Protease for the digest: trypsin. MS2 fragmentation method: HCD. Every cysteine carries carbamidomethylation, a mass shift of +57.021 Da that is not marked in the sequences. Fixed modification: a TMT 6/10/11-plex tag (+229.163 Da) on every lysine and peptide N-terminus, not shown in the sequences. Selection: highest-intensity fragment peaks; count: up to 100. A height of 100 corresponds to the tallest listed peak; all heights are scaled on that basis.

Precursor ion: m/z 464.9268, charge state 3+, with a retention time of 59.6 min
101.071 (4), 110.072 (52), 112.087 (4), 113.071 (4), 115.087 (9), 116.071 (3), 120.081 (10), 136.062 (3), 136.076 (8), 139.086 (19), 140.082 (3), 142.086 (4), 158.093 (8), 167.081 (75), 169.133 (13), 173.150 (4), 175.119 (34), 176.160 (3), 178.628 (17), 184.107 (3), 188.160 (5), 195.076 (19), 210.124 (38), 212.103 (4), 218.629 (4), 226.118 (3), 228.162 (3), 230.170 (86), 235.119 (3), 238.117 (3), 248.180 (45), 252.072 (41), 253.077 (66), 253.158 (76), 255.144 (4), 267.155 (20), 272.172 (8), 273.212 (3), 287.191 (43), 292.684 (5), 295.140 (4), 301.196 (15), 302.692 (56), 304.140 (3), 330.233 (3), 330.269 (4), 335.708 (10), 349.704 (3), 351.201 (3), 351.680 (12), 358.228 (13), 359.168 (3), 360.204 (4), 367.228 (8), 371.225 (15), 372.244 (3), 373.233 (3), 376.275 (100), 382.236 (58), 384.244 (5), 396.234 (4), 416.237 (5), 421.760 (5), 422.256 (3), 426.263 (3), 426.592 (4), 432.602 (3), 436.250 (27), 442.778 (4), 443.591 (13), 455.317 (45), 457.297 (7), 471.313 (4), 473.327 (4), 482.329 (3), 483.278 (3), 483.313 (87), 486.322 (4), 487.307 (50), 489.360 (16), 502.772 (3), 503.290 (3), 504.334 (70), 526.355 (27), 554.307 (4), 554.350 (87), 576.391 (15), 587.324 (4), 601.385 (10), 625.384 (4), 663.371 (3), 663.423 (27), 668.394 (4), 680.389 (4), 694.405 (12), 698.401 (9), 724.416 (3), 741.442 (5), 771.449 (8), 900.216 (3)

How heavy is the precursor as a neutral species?
From (m/z − 1.00728) × 3 we get 1391.759 Da.

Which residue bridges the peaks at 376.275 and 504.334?
The spacing comes out at 128.059. That corresponds to glutamine (Q), residue mass 128.059.

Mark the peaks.
| m/z | ion |
|---|---|
| 101.071 | immonium Q |
| 230.170 | whole tag |
| 287.191 | b1 |
| 292.684 | y3-NH3++ |
| 301.196 | y3++ |
| 335.708 | y4-H3PO4++ |
| 371.225 | y5-H3PO4++ |
| 376.275 | y1 |
| 384.244 | b2 |
| 455.317 | a3 |
| 483.313 | b3 |
| 486.322 | y2-H2O |
| 487.307 | y2-NH3 |
| 504.334 | y2 |
| 526.355 | a4 |
| 554.350 | b4 |
| 601.385 | y3 |
| 625.384 | b5 |
| 694.405 | b6-H3PO4 |
| 741.442 | y5-H3PO4 |

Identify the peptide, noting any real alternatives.
GPVAAS(ph)PQK
Conf.: almost certain, 99%
Alternatives: none close

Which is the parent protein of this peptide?
A-kinase anchor protein 5 (Akap5, D3YVF0), residues 17 to 25.

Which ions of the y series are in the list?
y1, y2 and y3.